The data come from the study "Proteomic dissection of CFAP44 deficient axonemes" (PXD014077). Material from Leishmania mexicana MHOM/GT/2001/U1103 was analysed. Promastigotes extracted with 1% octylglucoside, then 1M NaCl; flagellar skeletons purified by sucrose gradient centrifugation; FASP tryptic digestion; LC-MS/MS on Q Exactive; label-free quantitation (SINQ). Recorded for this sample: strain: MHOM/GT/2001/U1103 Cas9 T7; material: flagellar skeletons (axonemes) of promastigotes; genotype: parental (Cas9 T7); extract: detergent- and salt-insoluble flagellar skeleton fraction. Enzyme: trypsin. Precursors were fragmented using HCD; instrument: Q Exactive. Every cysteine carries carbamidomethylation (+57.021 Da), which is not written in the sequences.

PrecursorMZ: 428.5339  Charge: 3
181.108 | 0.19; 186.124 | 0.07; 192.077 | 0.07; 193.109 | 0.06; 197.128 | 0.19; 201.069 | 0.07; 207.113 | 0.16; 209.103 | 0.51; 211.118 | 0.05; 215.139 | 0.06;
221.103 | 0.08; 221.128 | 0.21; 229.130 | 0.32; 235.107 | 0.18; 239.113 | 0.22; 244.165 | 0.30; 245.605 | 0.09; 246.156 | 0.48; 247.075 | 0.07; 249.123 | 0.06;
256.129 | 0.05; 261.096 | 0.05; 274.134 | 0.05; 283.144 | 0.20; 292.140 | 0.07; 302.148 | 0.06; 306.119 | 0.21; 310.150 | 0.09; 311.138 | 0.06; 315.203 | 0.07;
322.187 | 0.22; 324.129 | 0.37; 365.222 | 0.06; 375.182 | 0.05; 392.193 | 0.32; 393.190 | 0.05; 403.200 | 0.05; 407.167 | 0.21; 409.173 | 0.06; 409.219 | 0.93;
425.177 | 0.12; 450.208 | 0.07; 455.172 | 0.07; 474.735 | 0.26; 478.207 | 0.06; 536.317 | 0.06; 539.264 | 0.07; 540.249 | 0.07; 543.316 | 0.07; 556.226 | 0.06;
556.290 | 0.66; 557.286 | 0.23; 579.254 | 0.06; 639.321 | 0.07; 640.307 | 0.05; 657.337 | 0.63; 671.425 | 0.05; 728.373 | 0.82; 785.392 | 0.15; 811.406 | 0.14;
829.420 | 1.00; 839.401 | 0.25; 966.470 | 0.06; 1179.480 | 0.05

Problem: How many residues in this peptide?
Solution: Residue count: 11.

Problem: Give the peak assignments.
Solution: 181.108 = int AH-CO, 207.113 = int YA-CO, 209.103 = int AH, 211.118 = int HT-CO, 221.103 = int HT-H2O, 221.128 = int TF-CO, 229.130 = y2-NH3, 235.107 = int YA, 239.113 = int HT, 246.156 = y2, 247.075 = b2, 249.123 = int TF, 283.144 = int FY-CO, 292.140 = int AHT-H2O, 310.150 = int AHT, 311.138 = int FY, 324.129 = int DAH, 392.193 = y3-NH3, 409.219 = y3, 425.177 = int DAHT, 455.172 = b4, 474.735 = y8-H2O 2+, 539.264 = y4-NH3, 556.290 = y4, 639.321 = y5-H2O, 640.307 = y5-NH3, 657.337 = y5, 728.373 = y6, 811.406 = y7-H2O, 829.420 = y7

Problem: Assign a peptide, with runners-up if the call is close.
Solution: MDAHTATFYAR
P(correct): 0.99
Alternative assignments: n/a

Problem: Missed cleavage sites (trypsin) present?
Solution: Zero.

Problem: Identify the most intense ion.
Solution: The peak at m/z 829.420 comes from y7, that is, the last 7 residues (TATFYAR), charge 1+.